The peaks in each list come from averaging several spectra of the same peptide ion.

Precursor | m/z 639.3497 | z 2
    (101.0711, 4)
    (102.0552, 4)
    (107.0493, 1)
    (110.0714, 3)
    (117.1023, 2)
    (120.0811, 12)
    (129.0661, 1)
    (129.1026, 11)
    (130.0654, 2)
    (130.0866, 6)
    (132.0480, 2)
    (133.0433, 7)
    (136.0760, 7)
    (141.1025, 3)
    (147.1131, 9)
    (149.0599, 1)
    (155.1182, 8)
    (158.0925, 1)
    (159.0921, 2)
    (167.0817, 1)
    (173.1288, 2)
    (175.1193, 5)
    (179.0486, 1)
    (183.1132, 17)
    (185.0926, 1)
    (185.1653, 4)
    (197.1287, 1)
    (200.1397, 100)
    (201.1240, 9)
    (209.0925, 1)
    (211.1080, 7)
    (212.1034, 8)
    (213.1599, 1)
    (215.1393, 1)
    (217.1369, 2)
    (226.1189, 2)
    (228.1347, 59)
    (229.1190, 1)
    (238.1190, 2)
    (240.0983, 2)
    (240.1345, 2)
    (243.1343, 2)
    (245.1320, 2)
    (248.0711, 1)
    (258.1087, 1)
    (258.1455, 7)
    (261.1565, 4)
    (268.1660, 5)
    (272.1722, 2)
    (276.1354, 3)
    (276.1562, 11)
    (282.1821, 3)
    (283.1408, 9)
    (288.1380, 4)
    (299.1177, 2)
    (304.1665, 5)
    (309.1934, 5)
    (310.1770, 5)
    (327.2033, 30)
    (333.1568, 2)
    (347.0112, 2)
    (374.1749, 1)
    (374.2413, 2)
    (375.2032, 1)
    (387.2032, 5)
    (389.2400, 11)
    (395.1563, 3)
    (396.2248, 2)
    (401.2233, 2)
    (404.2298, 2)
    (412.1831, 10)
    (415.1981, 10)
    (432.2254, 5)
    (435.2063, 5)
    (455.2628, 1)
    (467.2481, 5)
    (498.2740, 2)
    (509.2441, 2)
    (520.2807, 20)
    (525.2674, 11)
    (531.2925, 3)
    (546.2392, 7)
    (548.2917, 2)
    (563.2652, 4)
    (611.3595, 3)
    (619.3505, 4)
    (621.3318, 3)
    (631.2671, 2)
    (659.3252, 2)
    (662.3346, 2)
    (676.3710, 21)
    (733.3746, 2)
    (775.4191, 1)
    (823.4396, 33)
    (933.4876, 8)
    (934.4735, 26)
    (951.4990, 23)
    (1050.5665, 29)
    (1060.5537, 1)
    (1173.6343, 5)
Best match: NLVQFGVMIEK (prob. 99%)
PTMs: none
Formula: C58H96N14O16S
Explained intensity: 70%
Bonds covered: 9 of 10
Taxon: Homo sapiens
Identified fragments: {"immonium Q": 101.07, "immonium E": 102.06, "immonium F": 120.08, "y1-H2O": 129.10, "y1-NH3": 130.09, "y1": 147.11, "int. LV-CO": 185.17, "a2": 200.14, "b2-NH3": 211.11, "int. LV": 213.16, "int. IE-CO": 215.14, "int. MI-CO": 217.14, "b2": 228.13, "int. IE": 243.13, "int. MI": 245.13, "y2-H2O": 258.15, "int. QF": 276.14, "y2": 276.16, "int. GVM": 288.14, "int. FGV": 304.17, "b3-H2O": 309.19, "y5^2": 310.18, "b3": 327.20, "int. QFG": 333.16, "int. MIE": 374.17, "int. VQF": 375.20, "y3": 389.24, "int. GVMI": 401.22, "int. VQFG": 432.23, "int. FGVM": 435.21, "b4": 455.26, "y8-H2O^2": 467.25, "y4": 520.28, "y5": 619.35, "y6": 676.37, "y7": 823.44, "y8-H2O": 933.49, "y8-NH3": 934.47, "y8": 951.50, "y9": 1050.57}

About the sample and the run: This sample is of Homo sapiens origin. MS/MS fragmentation: HCD.